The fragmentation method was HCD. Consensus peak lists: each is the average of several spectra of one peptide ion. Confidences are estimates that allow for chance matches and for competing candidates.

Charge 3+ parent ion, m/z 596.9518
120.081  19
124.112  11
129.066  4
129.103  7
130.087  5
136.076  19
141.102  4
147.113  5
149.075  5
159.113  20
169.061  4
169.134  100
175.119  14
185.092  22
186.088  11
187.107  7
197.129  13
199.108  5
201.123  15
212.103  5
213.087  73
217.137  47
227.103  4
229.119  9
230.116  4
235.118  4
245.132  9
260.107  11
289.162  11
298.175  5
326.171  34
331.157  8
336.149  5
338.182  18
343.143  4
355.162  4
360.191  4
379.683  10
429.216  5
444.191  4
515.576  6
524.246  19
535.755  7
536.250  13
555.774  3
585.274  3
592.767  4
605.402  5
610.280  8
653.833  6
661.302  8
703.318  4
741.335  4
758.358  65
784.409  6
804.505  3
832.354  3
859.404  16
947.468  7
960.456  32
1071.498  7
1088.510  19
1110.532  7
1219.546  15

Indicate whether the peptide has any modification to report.
No, nothing to report.

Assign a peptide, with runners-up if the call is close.
LMPDIMQTTPHGEYR
Probability: 99%

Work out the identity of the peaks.
* 136.076 = imm(Y)
* 175.119 = y1+
* 185.092 = internal-PD-CO
* 199.108 = internal-TP
* 201.123 = internal-DI-CO
* 212.103 = internal-QT-H2O
* 213.087 = internal-PD
* 217.137 = a2+
* 229.119 = internal-DI
* 230.116 = internal-QT
* 235.118 = internal-PH
* 245.132 = b2+
* 260.107 = internal-MQ
* 326.171 = internal-PDI
* 331.157 = y5++
* 338.182 = y2+
* 379.683 = y6++
* 515.576 = y13+++
* 524.246 = y4+
* 535.755 = y9-H2O++
* 536.250 = y9-NH3++
* 585.274 = internal-PDIMQ
* 610.280 = y10++
* 661.302 = y5+
* 741.335 = y6-NH3+
* 758.358 = y6+
* 859.404 = y7+
* 960.456 = y8+
* 1088.510 = y9+
* 1110.532 = b10-H2O+
* 1219.546 = y10+